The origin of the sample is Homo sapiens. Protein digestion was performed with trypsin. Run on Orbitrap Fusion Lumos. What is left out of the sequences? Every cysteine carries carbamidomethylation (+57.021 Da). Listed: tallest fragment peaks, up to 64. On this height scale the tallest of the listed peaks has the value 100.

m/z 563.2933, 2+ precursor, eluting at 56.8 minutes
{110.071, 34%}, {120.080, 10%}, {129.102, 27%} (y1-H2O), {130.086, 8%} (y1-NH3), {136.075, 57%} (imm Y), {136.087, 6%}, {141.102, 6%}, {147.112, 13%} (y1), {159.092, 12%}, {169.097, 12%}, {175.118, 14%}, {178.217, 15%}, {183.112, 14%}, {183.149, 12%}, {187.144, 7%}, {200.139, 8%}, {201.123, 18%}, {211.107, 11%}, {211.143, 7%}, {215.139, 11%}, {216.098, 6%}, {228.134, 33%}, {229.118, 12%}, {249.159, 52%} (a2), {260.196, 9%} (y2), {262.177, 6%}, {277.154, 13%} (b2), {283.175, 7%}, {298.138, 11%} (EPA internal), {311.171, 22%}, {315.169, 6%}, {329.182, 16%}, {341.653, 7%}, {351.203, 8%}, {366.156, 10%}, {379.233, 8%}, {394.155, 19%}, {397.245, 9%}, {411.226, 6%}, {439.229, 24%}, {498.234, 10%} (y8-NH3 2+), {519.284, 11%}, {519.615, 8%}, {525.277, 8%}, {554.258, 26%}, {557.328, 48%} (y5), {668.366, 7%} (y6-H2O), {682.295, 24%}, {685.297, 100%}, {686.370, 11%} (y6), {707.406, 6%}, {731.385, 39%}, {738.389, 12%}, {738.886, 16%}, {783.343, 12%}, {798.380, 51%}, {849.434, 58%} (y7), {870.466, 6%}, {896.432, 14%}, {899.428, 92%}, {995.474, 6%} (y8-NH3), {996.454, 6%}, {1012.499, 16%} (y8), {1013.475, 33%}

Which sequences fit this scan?
1. LYYEPAELK | 99%
Likely interfering peptide: LNTIMDYTR [z=2] - y1 175.118 | b2 228.134 | b3 329.182 | y3 439.229 | y4 554.258 | y5 685.297 | y6 798.380 | y7 899.428 | y8 1013.475